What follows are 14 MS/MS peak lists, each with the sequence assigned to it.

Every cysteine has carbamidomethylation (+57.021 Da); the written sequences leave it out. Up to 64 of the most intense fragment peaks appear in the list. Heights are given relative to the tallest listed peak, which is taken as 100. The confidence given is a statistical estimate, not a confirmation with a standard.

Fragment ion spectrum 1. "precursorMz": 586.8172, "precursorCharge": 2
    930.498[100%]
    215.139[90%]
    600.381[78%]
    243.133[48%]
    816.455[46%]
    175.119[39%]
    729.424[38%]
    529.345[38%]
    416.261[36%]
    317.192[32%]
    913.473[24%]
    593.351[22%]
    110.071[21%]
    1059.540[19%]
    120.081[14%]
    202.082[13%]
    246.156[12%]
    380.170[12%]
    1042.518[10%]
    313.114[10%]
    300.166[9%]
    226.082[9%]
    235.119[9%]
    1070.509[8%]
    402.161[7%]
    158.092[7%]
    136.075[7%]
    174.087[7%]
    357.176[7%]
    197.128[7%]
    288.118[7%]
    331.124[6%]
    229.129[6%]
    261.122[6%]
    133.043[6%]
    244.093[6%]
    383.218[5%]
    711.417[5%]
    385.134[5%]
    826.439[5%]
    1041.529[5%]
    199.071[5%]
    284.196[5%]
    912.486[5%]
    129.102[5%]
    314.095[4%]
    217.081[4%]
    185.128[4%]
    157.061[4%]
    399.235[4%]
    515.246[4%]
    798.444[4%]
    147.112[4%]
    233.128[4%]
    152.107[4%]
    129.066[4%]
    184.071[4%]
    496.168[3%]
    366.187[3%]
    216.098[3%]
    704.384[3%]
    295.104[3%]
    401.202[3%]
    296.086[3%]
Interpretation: LENSEALVAAR [99%]
Monoisotopic mass: 1171.6197 Da
Backbone bonds with an ion: 10 of 10
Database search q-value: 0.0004
Ions assigned:
y1-NH3	158.092
int(NS-CO)	174.087
y1	175.119
int(NS-H2O)	184.071
int(AL)	185.128
int(SE-H2O)	199.071
int(NS)	202.082
a2	215.139
int(EN-CO)	216.098
int(SE)	217.081
int(EN-H2O)	226.082
y2-NH3	229.129
b2	243.133
int(EN)	244.093
y2	246.156
int(ALV)	284.196
int(SEA)	288.118
y3-NH3	300.166
int(ENS-H2O)	313.114
y3	317.192
int(ENS)	331.124
b3	357.176
y4-NH3	399.235
int(SEAL)	401.202
int(NSEA)	402.161
y4	416.261
y5	529.345
y6	600.381
y7-H2O	711.417
y7	729.424
y8-H2O	798.444
y8	816.455
y9-H2O	912.486
y9-NH3	913.473
y9	930.498
y10-H2O	1041.529
y10-NH3	1042.518
y10	1059.540

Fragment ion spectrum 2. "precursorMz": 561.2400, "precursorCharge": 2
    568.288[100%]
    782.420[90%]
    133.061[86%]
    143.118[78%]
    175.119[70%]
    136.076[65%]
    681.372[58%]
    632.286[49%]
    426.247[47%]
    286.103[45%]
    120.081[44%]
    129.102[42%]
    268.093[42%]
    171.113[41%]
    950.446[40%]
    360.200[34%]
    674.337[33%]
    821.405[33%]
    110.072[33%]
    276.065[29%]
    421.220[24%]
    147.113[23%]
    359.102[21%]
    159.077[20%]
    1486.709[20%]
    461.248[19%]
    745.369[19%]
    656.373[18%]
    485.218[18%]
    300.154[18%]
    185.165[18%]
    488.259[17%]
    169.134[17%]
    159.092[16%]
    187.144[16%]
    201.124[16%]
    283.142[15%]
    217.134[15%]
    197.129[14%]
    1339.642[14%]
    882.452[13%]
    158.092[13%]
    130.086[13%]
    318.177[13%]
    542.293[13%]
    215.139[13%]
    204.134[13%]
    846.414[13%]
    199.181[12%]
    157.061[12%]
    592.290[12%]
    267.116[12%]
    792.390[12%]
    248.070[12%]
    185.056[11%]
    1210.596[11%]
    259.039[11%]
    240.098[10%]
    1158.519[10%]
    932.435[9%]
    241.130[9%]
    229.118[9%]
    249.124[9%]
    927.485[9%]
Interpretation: DCTIFYM[Oxidation]R [99%]
Monoisotopic mass: 1120.4682 Da
Backbone bonds with an ion: 5 of 7
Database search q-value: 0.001
Ions assigned:
immonium F	120.081
immonium Y	136.076
y1-NH3	158.092
y1	175.119
a2	248.070
b2	276.065
b3-H2O	359.102
y3-CH4SO	421.220
y3	485.218
y4-CH4SO	568.288
y4	632.286
y5-CH4SO	681.372
y5	745.369
y6-CH4SO	782.420
y6	846.414

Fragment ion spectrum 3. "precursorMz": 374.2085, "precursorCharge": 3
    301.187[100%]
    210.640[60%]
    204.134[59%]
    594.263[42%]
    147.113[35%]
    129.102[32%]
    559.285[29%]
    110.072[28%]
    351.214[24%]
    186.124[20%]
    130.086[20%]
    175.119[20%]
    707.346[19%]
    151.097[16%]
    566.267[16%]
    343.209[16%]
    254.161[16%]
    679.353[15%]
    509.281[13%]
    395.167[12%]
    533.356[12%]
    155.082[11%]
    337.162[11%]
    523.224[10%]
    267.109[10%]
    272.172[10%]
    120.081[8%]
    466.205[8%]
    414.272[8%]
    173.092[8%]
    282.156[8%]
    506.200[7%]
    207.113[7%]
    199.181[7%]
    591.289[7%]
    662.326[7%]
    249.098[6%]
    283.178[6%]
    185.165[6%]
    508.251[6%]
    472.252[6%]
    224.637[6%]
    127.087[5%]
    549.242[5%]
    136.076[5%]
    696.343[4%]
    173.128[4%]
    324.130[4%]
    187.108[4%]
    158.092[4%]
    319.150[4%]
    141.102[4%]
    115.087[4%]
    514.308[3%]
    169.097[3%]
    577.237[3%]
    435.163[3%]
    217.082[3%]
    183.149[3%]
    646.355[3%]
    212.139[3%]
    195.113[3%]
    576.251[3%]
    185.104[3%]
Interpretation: AQHEGALIPGK [99%]
Monoisotopic mass: 1119.6037 Da
Backbone bonds with an ion: 8 of 10
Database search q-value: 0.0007
Ions assigned:
immonium H	110.072
int(PG-CO)	127.087
y1-H2O	129.102
y1-NH3	130.086
y1	147.113
y3++	151.097
int(PG)	155.082
y2-H2O	186.124
y2-NH3	187.108
y2	204.134
int(HE-H2O)	249.098
int(HE)	267.109
y3-H2O	283.178
y3	301.187
b3-H2O	319.150
int(HEG)	324.130
b3	337.162
int(QHE)	395.167
y4	414.272
b4	466.205
b5-NH3	506.200
b5	523.224
a6	566.267
b6-H2O	576.251
b6-NH3	577.237
b6	594.263
a7	679.353
b7	707.346

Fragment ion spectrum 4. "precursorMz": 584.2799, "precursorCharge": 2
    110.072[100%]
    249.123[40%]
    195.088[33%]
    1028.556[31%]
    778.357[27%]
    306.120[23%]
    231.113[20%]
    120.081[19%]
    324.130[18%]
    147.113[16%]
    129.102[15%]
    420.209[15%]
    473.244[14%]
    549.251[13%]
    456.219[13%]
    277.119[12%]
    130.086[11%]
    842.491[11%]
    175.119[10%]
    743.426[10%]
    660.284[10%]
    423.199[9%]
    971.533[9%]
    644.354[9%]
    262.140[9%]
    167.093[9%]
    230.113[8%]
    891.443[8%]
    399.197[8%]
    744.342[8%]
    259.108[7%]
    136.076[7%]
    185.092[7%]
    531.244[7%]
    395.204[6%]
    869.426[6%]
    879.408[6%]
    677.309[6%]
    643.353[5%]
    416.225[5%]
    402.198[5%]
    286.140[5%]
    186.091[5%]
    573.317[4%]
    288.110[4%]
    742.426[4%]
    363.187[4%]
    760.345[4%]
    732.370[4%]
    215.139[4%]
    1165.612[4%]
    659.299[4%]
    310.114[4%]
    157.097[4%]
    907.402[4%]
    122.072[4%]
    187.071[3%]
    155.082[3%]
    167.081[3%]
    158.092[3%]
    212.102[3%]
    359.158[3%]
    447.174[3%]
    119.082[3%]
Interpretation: EFITQEGTDK [99%]
Monoisotopic mass: 1166.5455 Da
Backbone bonds with an ion: 8 of 9
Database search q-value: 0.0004
Ions assigned:
immonium F	120.081
y1-H2O	129.102
y1-NH3	130.086
y1	147.113
a2	249.123
b2-H2O	259.108
y2	262.140
b2	277.119
int(TQE)	359.158
y3	363.187
y4-H2O	402.198
y4	420.209
b4-H2O	473.244
y5-H2O	531.244
y5	549.251
y6-H2O	659.299
y6-NH3	660.284
y6	677.309
y7-H2O	760.345
y7	778.357
y8	891.443

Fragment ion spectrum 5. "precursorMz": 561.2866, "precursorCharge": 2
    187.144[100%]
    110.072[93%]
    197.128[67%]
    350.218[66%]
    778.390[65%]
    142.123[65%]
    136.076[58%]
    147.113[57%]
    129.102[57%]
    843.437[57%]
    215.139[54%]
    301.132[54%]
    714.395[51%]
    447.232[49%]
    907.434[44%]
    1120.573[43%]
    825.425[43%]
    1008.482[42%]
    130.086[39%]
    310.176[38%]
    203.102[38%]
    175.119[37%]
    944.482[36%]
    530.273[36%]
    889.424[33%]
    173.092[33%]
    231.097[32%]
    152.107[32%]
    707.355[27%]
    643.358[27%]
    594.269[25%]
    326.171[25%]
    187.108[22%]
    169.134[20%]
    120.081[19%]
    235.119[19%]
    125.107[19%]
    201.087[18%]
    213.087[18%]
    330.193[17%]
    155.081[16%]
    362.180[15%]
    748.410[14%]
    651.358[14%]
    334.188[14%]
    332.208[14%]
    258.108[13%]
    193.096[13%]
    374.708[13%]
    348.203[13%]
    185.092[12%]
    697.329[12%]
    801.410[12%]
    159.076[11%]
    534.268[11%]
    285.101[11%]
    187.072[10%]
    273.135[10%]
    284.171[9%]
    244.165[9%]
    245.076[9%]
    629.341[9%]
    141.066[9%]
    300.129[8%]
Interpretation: LTEALM[Oxidation]HYK [99%]
Monoisotopic mass: 1120.5587 Da
Backbone bonds with an ion: 8 of 8
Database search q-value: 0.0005
Ions assigned:
immonium H	110.072
y1-H2O	129.102
y1-NH3	130.086
immonium Y	136.076
y1	147.113
int(EA-CO)	173.092
a2	187.144
b2-H2O	197.128
int(EA)	201.087
int(TE-CO)	203.102
int(TE-H2O)	213.087
b2	215.139
int(TE)	231.097
int(HY-CO)	273.135
int(M[Oxidation]H)	285.101
int(HY)	301.132
y2	310.176
b3-H2O	326.171
y3	447.232
y4-CH4SO	530.273
y4	594.269
y5-CH4SO	643.358
y5	707.355
y6-CH4SO	714.395
y6	778.390
y7-CH4SO	843.437
y7-H2O	889.424
y7	907.434
y8-CH4SO	944.482
y8	1008.482

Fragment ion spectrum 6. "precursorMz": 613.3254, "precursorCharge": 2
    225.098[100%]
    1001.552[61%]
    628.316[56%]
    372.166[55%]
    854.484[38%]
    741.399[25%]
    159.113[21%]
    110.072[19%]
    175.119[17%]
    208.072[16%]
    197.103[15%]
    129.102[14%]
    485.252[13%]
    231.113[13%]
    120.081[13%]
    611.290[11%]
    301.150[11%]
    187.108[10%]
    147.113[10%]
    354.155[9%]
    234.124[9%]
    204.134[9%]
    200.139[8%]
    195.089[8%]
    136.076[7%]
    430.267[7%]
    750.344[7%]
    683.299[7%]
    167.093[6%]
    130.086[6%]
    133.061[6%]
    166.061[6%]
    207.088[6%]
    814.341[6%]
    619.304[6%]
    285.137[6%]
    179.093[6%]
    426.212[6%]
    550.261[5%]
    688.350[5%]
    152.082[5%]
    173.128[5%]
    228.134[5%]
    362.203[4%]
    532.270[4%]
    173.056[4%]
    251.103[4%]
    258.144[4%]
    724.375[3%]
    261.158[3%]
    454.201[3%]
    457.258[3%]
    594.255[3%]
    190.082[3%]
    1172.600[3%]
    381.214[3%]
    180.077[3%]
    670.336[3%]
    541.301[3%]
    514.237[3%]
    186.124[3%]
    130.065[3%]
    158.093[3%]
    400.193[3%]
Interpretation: SHFLLPNNQR [99%]
Monoisotopic mass: 1224.6364 Da
Backbone bonds with an ion: 5 of 9
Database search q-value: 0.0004
Ions assigned:
immonium H	110.072
immonium F	120.081
y1-NH3	158.093
y1	175.119
a2	197.103
b2-H2O	207.088
b2	225.098
int(FL)	261.158
int(HF)	285.137
b3-H2O	354.155
b3	372.166
y3-NH3	400.193
int(PNNQ)	454.201
a4	457.258
b4	485.252
y4-NH3	514.237
y5-NH3	611.290
y5	628.316
y6-NH3	724.375
y6	741.399
y7	854.484
y8	1001.552

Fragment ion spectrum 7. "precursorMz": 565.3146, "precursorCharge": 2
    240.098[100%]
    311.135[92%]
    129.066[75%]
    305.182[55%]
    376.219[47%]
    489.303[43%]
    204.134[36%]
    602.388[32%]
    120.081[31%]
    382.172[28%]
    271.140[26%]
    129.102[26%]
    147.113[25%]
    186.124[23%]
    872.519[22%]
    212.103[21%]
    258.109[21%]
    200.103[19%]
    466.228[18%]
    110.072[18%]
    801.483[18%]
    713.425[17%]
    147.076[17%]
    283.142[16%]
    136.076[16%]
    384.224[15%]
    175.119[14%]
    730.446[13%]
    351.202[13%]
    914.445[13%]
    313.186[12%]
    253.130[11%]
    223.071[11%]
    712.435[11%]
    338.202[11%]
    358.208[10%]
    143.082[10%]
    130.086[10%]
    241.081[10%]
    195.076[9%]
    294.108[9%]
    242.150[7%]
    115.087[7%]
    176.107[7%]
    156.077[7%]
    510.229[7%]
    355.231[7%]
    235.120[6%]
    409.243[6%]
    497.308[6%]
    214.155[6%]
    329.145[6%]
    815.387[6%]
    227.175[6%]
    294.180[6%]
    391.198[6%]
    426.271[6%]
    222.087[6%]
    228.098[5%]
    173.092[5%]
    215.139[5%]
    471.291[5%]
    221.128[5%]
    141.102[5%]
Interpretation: EQAAQILATGK [99%]
Monoisotopic mass: 1128.6139 Da
Backbone bonds with an ion: 9 of 10
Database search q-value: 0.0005
Ions assigned:
int(AA-CO)	115.087
y1-H2O	129.102
y1-NH3	130.086
int(AA)	143.082
y1	147.113
int(AT)	173.092
y2-H2O	186.124
int(QA)	200.103
y2	204.134
int(QI-CO)	214.155
int(IL)	227.175
b2-H2O	240.098
b2-NH3	241.081
int(QI)	242.150
b2	258.109
int(QAA)	271.140
y3	305.182
b3-H2O	311.135
int(AQI)	313.186
b3	329.145
int(QIL)	355.231
y4-H2O	358.208
y4	376.219
b4-H2O	382.172
int(AAQI)	384.224
int(AQIL)	426.271
y5-H2O	471.291
y5	489.303
b5-H2O	510.229
y6	602.388
y7-H2O	712.435
y7-NH3	713.425
y7	730.446
y8	801.483
y9	872.519

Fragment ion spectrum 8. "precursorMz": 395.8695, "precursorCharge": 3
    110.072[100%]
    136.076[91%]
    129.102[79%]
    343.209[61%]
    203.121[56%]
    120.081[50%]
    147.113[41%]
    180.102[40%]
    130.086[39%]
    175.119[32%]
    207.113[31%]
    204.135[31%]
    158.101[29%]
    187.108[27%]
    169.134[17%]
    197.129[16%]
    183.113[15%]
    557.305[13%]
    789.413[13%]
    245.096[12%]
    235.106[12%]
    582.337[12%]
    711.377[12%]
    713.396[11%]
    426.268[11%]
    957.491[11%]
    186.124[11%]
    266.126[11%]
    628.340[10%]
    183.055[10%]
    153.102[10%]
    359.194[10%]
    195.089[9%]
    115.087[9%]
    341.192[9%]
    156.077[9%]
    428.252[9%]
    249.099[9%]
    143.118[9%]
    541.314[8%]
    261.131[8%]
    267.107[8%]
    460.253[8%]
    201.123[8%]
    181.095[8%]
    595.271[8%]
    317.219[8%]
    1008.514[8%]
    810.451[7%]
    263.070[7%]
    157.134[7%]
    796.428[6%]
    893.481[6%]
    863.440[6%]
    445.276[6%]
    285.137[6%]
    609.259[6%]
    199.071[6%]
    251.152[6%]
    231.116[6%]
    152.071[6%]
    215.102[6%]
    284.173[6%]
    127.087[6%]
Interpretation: LM[Oxidation]DVEHQIGK [99%]
Monoisotopic mass: 1184.5860 Da
Backbone bonds with an ion: 8 of 9
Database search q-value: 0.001
Ions assigned:
immonium H	110.072
y1-H2O	129.102
y1-NH3	130.086
y1	147.113
y2-H2O	186.124
y2-NH3	187.108
b2-CH4SO	197.129
y2	204.135
b2	261.131
y3	317.219
y4-NH3	428.252
y4	445.276
y5	582.337
y6	711.377
y7	810.451
y9-CH4SO	1008.514

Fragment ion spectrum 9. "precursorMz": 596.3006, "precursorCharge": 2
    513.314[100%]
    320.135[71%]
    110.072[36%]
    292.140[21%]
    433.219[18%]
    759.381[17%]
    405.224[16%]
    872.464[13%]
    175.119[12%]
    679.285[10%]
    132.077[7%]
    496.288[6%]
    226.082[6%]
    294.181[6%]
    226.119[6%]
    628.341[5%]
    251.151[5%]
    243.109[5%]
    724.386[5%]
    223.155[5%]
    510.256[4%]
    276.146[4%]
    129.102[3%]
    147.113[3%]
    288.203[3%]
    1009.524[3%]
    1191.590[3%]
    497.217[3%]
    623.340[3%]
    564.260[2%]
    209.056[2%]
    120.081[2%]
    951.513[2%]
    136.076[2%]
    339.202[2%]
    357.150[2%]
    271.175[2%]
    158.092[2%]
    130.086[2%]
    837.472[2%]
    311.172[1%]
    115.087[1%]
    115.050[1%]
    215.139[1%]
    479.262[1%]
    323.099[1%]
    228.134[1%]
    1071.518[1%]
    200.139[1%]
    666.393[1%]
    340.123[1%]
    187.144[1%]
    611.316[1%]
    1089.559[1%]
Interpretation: [Gln->pyro-Glu]-QAHLMDPQLR [99%]
Monoisotopic mass: 1190.5866 Da
Backbone bonds with an ion: 7 of 9
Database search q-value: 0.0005
Ions assigned:
immonium H	110.072
y1-NH3	158.092
y1	175.119
int(HL-CO)	223.155
int(PQ)	226.119
int(HL)	251.151
y2-NH3	271.175
y2	288.203
a3	292.140
b3	320.135
int(PQL)	339.202
a4	405.224
b4	433.219
y4-NH3	496.288
int(HLMD)	497.217
y4	513.314
b5	564.260
y5-NH3	611.316
y5	628.341
b6	679.285
y6	759.381
y7	872.464
y8	1009.524
parent	1191.590

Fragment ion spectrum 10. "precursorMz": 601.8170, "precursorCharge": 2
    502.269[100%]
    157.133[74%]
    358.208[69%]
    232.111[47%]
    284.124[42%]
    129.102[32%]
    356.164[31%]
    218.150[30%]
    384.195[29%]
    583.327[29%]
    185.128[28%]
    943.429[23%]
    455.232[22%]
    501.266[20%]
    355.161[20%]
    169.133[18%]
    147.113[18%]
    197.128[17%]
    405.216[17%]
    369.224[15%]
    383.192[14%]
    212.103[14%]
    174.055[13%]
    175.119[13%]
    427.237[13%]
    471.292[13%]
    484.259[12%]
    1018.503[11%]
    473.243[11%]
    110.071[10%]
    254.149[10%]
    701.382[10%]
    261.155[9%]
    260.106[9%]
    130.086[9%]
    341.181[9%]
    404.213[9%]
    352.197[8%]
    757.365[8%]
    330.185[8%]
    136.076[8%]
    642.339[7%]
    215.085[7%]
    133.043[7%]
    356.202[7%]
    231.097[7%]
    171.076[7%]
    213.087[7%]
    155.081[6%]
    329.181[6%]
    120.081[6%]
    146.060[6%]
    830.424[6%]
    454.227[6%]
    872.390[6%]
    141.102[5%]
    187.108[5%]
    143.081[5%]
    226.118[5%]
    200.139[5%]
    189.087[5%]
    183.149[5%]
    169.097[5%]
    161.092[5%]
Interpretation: ALSTETELPNK [99%]
Monoisotopic mass: 1201.6190 Da
Backbone bonds with an ion: 7 of 10
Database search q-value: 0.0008
Ions assigned:
y1-H2O	129.102
y1-NH3	130.086
y1	147.113
a2	157.133
b2	185.128
b3-H2O	254.149
y2	261.155
y3-NH3	341.181
y3	358.208
int(ELPN)	454.227
y4	471.292
y6	701.382
y7	830.424
y9	1018.503

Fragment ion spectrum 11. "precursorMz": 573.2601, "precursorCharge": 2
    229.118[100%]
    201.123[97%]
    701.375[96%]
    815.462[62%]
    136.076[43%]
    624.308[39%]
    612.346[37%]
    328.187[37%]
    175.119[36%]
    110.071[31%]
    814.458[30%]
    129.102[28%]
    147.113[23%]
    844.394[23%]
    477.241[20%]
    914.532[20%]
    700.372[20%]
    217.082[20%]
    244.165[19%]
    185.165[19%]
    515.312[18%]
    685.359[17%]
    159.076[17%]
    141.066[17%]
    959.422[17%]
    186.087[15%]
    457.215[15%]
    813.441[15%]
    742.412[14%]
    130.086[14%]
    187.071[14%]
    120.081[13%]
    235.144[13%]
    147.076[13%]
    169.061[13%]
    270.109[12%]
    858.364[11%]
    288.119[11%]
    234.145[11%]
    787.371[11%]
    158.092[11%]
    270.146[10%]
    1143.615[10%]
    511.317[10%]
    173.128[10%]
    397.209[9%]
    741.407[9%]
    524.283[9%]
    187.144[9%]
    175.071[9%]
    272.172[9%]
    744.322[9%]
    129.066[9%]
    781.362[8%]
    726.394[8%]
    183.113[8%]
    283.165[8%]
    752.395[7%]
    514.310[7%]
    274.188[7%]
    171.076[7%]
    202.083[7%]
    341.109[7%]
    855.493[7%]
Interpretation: SSLNSEMYSK [90%]
Monoisotopic mass: 1144.5070 Da
Backbone bonds with an ion: 6 of 9
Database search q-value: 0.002
Ions assigned:
y1-H2O	129.102
y1-NH3	130.086
immonium Y	136.076
a2	147.076
y1	147.113
b2	175.071
y2	234.145
b3-H2O	270.146
y3	397.209
y6	744.322
y7	858.364

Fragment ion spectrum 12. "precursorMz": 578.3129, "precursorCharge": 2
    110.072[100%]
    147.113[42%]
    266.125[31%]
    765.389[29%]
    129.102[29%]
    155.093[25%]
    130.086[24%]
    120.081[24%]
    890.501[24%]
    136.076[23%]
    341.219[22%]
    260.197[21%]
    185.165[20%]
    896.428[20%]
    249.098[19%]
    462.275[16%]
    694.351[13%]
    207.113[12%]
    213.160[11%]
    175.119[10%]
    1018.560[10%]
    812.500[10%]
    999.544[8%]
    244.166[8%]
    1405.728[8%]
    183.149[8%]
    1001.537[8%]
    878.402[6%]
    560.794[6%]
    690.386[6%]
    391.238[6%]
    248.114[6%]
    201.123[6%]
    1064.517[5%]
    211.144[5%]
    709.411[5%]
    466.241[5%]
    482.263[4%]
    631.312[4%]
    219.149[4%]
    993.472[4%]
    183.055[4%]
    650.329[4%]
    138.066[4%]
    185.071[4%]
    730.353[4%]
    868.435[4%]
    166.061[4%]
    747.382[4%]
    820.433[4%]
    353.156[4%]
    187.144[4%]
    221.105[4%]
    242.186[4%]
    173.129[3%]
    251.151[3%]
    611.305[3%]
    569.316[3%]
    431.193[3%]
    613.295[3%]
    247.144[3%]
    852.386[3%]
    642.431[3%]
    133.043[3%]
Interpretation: HQSLLDAMIK [99%]
Monoisotopic mass: 1154.6118 Da
Backbone bonds with an ion: 8 of 9
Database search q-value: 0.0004
Ions assigned:
immonium H	110.072
y1-H2O	129.102
y1-NH3	130.086
y1	147.113
int(SL-CO)	173.129
int(SL)	201.123
y2-H2O	242.186
b2-H2O	248.114
b2-NH3	249.098
y2	260.197
b2	266.125
b3	353.156
y3	391.238
int(LDAM)	431.193
y4	462.275
b4	466.241
y6	690.386
b6	694.351
b7-H2O	747.382
b7	765.389
a8	868.435
y8	890.501
b8	896.428
y9-NH3	1001.537
y9	1018.560

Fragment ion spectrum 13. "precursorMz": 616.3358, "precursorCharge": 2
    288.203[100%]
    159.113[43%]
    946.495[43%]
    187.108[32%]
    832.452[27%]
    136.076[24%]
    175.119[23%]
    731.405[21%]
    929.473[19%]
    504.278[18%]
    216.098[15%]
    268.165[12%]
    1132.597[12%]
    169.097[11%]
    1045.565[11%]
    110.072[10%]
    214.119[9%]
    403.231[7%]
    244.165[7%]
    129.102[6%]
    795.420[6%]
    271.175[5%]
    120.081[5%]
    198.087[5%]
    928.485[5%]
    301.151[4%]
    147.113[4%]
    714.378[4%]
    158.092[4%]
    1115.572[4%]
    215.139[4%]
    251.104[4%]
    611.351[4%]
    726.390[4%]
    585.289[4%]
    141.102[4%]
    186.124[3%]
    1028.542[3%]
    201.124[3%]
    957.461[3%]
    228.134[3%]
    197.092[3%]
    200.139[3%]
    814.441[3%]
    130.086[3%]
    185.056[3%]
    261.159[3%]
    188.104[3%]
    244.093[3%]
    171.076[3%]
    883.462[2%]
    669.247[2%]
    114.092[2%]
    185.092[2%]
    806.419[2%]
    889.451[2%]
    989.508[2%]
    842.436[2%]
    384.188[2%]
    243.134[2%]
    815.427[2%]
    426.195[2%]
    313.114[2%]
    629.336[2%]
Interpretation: VSVNTNITDLR [99%]
Monoisotopic mass: 1230.6568 Da
Backbone bonds with an ion: 9 of 10
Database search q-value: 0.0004
Ions assigned:
y1-NH3	158.092
a2	159.113
b2-H2O	169.097
y1	175.119
int(VN-CO)	186.124
b2	187.108
int(NT-CO)	188.104
int(NT-H2O)	198.087
int(NI-CO)	200.139
int(VN)	214.119
int(IT)	215.139
int(NT)	216.098
int(NI)	228.134
b3-H2O	268.165
y2-NH3	271.175
y2	288.203
int(SVN)	301.151
y3	403.231
y4	504.278
y6-NH3	714.378
y6	731.405
y7-H2O	814.441
y7-NH3	815.427
y7	832.452
y8-H2O	928.485
y8-NH3	929.473
y8	946.495
y9-NH3	1028.542
y9	1045.565
y10-NH3	1115.572
y10	1132.597

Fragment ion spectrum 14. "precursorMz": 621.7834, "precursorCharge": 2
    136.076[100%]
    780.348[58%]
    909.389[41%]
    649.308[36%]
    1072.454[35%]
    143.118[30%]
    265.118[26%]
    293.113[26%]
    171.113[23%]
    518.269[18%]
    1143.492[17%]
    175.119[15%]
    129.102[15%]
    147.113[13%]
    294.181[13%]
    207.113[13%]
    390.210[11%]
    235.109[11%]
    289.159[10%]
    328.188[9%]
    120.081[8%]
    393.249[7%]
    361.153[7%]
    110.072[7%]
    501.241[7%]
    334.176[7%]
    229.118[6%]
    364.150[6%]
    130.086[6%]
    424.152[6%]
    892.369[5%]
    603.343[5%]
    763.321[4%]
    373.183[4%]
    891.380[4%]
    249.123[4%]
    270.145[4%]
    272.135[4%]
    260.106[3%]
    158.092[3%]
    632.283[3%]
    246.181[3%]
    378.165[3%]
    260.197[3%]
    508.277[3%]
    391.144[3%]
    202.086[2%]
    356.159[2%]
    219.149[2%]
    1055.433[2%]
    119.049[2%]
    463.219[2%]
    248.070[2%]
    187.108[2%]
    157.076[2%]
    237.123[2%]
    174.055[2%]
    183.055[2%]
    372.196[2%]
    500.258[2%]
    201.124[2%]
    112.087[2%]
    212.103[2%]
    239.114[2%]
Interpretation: VAYEMMQTNR [99%]
Monoisotopic mass: 1241.5533 Da
Backbone bonds with an ion: 9 of 9
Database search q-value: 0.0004
Ions assigned:
immonium R-NH3	112.087
immonium Y	136.076
a2	143.118
y1-NH3	158.092
b2	171.113
y1	175.119
int(AY-CO)	207.113
int(AY)	235.109
int(MQ)	260.106
int(YE-CO)	265.118
y2-NH3	272.135
y2	289.159
int(YE)	293.113
b3	334.176
int(MQT)	361.153
int(AYE)	364.150
y3-H2O	372.196
y3-NH3	373.183
y3	390.210
int(MMQ)	391.144
int(YEM)	424.152
b4	463.219
y4-H2O	500.258
y4-NH3	501.241
y4	518.269
y5-NH3	632.283
y5	649.308
y6-NH3	763.321
y6	780.348
y7-H2O	891.380
y7-NH3	892.369
y7	909.389
y8-NH3	1055.433
y8	1072.454
y9	1143.492

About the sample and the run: The study covers Spodoptera frugiperda and Trichoplusia ni. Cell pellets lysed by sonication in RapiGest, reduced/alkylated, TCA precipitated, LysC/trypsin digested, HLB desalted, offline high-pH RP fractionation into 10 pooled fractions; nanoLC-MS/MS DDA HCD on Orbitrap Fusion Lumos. The protease here was trypsin. The software merged each recognised isotope cluster into one peak at charge 1.